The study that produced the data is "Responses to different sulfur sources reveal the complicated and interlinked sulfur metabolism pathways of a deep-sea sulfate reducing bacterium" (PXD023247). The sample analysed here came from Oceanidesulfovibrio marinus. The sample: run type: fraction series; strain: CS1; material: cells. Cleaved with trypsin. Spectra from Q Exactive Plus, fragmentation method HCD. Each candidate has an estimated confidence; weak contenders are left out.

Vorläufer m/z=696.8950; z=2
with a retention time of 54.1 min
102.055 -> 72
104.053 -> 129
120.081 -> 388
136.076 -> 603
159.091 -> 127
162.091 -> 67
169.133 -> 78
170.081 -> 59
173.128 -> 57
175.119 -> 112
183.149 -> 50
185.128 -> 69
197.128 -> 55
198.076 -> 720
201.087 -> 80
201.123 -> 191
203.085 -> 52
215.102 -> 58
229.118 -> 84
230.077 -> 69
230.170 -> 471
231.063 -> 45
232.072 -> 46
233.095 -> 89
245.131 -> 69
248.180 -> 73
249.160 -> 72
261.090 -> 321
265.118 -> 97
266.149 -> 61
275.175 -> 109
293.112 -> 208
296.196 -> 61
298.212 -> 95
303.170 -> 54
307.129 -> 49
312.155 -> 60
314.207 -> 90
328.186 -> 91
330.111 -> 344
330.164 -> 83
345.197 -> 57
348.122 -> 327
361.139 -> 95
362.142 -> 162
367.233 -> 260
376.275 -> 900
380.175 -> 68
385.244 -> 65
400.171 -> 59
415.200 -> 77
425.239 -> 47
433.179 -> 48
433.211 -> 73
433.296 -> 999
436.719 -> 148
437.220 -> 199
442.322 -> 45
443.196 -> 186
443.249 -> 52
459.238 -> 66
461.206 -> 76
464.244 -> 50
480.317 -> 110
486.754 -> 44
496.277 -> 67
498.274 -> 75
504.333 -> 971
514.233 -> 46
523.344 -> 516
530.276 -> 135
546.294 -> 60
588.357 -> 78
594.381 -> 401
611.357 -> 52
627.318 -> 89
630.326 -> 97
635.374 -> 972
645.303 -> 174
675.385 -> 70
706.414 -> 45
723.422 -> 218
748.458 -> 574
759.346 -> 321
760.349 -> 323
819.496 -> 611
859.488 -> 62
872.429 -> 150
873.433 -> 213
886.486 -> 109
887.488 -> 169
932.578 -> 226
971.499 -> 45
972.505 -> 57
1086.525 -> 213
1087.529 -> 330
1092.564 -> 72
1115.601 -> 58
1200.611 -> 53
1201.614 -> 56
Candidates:
1. MESILALMAGK(tmt) - very high, 99%
PTMs: a TMT 6/10/11-plex tag on K11 | Formula: C58[13C]4H110N13[15N]O17S2 | Theoretical neutral mass: 1391.7719 Da | Error: +2.5 ppm | Backbone bonds with an ion: 9 of 10 | Neutral mass: 1391.775 Da | Residues whose order the peaks leave open: M1-E2
Peak labels:
* 102.055 = E immonium
* 104.053 = M immonium
* 173.128 = internal SI-CO
* 185.128 = internal LA
* 201.123 = internal SI
* 203.085 = internal MA
* 230.170 = intact tag
* 233.095 = a2
* 245.131 = internal LM
* 261.090 = b2
* 296.196 = internal SIL-H2O
* 298.212 = internal ILA
* 312.155 = internal ESI-H2O
* 314.207 = internal SIL
* 330.111 = b3-H2O
* 330.164 = internal ESI
* 348.122 = b3
* 376.275 = y1
* 385.244 = internal SILA
* 433.211 = a4
* 433.296 = y2
* 443.196 = b4-H2O
* 443.249 = internal ESIL
* 461.206 = b4
* 504.333 = y3
* 627.318 = b6-H2O
* 635.374 = y4
* 748.458 = y5
* 819.496 = y6
* 932.578 = y7